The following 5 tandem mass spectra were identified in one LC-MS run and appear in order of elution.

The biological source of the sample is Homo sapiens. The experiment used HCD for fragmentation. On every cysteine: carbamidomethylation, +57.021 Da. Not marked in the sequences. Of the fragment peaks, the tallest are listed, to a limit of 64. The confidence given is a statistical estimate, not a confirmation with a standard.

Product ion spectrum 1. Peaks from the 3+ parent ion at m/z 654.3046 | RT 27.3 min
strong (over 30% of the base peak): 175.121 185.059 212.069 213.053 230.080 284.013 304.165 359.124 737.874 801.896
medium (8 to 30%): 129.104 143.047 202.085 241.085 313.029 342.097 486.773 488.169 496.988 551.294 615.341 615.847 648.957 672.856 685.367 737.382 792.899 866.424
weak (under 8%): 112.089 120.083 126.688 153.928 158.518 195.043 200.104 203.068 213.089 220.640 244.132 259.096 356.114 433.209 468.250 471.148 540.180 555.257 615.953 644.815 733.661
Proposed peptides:
- DNEEEDKEAAQLREER: 0.99
PTMs: none
Share of listed intensity explained: 71%
Bond coverage: 10 of 15
Assigned peaks: 112.089 is imm R-NH3 | 175.121 is y1 | 200.104 is int. AQ | 202.085 is a2 | 212.069 is b2-H2O | 213.053 is b2-NH3 | 230.080 is b2 | 241.085 is int. EE-H2O | 244.132 is int. DK | 259.096 is int. EE | 304.165 is y2 | 342.097 is b3-NH3 | 359.124 is b3 | 433.209 is y3 | 486.773 is y8++ | 488.169 is b4 | 551.294 is y9++ | 615.341 is y10++ | 615.847 is y10++ isotope | 672.856 is y11++ | 685.367 is y5-NH3 | 737.382 is y12++ | 792.899 is y13-H2O++ | 801.896 is y13++ | 866.424 is y14++

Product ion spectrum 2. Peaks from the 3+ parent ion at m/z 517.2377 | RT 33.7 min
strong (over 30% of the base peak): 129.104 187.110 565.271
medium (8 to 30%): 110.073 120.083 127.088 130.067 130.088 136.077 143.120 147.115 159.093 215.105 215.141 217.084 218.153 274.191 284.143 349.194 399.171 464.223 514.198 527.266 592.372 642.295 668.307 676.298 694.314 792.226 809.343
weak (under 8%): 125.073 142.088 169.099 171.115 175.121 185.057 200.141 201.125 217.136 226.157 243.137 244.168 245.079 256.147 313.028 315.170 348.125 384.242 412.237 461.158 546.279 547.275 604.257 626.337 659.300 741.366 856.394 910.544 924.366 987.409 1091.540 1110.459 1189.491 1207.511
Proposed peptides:
- DVKPWDDETDMAK: 0.99
PTMs: none
Share of listed intensity explained: 66%
Bond coverage: 11 of 12
Assigned peaks: 129.104 is y1-H2O | 130.088 is y1-NH3 | 147.115 is y1 | 159.093 is imm W | 187.110 is a2 | 200.141 is y2-H2O | 201.125 is y2-NH3 | 215.105 is b2 | 217.084 is int. TD | 218.153 is y2 | 226.157 is int. KP | 245.079 is int. DE | 256.147 is int. PW-CO | 284.143 is int. PW | 348.125 is int. TDM | 349.194 is y3 | 399.171 is int. PWD | 412.237 is int. KPW | 461.158 is int. DDET | 464.223 is y4 | 514.198 is int. PWDD | 527.266 is int. KPWD | 565.271 is y5 | 604.257 is y10++ | 626.337 is b5 | 659.300 is y11-H2O++ | 668.307 is y11++ | 694.314 is y6 | 741.366 is b6 | 809.343 is y7 | 856.394 is b7 | 924.366 is y8 | 1110.459 is y9 | 1189.491 is y10-H2O | 1207.511 is y10

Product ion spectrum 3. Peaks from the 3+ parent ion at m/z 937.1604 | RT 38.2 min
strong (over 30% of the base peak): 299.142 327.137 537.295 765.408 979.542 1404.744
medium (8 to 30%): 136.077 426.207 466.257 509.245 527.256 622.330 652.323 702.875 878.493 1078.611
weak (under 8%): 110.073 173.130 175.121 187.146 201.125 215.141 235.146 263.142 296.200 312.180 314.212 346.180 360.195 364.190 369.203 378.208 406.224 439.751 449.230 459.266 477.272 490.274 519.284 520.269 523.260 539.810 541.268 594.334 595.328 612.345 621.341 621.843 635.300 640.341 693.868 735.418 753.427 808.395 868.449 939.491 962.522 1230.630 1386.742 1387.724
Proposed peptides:
- [Acetyl]-DISLWKFETTKYYITIIDAPGHR: 0.90
PTMs: acetylation on the N-terminus
Share of listed intensity explained: 60%
Bond coverage: 9 of 22
Assigned peaks: 110.073 is imm H | 136.077 is imm Y | 173.130 is int. IS-CO | 175.121 is y1 | 187.146 is int. IT-CO | 201.125 is int. IS | 215.141 is int. IT | 296.200 is int. ISL-H2O | 299.142 is int. YY-CO | 312.180 is y2 | 314.212 is int. ISL | 327.137 is int. YY | 360.195 is int. YIT-H2O | 369.203 is y3 | 378.208 is int. YIT | 439.751 is y8++ | 449.230 is y4-NH3 | 466.257 is y4 | 490.274 is y9++ | 520.269 is y5-NH3 | 537.295 is y5 | 541.268 is int. YYIT | 635.300 is y6-NH3 | 652.323 is y6 | 765.408 is y7 | 878.493 is y8 | 962.522 is y9-NH3 | 979.542 is y9

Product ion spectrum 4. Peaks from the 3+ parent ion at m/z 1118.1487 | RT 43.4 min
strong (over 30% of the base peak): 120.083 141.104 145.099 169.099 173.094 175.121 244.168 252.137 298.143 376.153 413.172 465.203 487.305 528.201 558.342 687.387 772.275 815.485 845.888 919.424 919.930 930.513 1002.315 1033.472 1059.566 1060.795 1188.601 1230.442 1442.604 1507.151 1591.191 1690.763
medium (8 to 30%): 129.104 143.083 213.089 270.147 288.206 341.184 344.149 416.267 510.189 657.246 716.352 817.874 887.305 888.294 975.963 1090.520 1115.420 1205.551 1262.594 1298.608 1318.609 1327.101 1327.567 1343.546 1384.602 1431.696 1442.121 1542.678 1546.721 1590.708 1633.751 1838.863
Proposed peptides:
- ATPAEDDEDDDIDLFGSDNEEEDKEAAQLR: 0.99
PTMs: none
Share of listed intensity explained: 60%
Bond coverage: 23 of 29
Assigned peaks: 120.083 is imm F | 145.099 is a2 | 173.094 is b2 | 175.121 is y1 | 252.137 is b3-H2O | 270.147 is b3 | 288.206 is y2 | 298.143 is int. PAE | 341.184 is b4 | 344.149 is int. DDI | 413.172 is int. PAED | 416.267 is y3 | 487.305 is y4 | 528.201 is int. PAEDD | 558.342 is y5 | 657.246 is int. PAEDDE | 687.387 is y6 | 716.352 is y12++ | 815.485 is y7 | 845.888 is y15++ | 919.424 is y16++ | 919.930 is y16++ isotope | 930.513 is y8 | 975.963 is y17++ | 1033.472 is y18++ | 1059.566 is y9 | 1060.795 is y28+++ | 1188.601 is y10 | 1327.101 is y23++ | 1384.602 is y24++ | 1431.696 is y12 | 1442.121 is y25++ | 1546.721 is y13 | 1633.751 is y14 | 1690.763 is y15

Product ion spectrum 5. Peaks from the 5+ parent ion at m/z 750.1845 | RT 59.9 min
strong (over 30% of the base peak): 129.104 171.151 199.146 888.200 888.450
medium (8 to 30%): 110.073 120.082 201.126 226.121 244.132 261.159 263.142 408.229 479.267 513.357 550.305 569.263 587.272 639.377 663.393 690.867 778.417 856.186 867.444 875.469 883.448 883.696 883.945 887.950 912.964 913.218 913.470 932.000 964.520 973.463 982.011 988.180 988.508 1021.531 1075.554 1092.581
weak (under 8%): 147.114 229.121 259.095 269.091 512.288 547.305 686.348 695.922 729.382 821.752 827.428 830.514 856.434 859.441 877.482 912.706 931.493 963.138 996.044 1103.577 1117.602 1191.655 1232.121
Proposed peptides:
- VVEDDKVGTDLLEEEITKFEEHVQSVDIAAFNK: 0.99
PTMs: none
Share of listed intensity explained: 55%
Bond coverage: 20 of 32
Assigned peaks: 110.073 is imm H | 120.082 is imm F | 129.104 is y1-H2O | 147.114 is y1 | 171.151 is a2 | 199.146 is b2 | 201.126 is int. VE-CO | 229.121 is int. VE | 244.132 is y2-NH3 | 259.095 is int. EE | 261.159 is y2 | 408.229 is y3 | 479.267 is y4 | 550.305 is y5 | 663.393 is y6 | 686.348 is b6 | 729.382 is y13++ | 778.417 is y7 | 821.752 is y21+++ | 859.441 is y22+++ | 867.444 is y15++ | 877.482 is y8 | 883.945 is b16-H2O++ | 931.493 is y16++ | 964.520 is y9 | 982.011 is y17++ | 988.180 is y26+++ | 988.508 is y26+++ isotope | 1075.554 is y10-NH3 | 1092.581 is y10 | 1191.655 is y11 | 1232.121 is y21++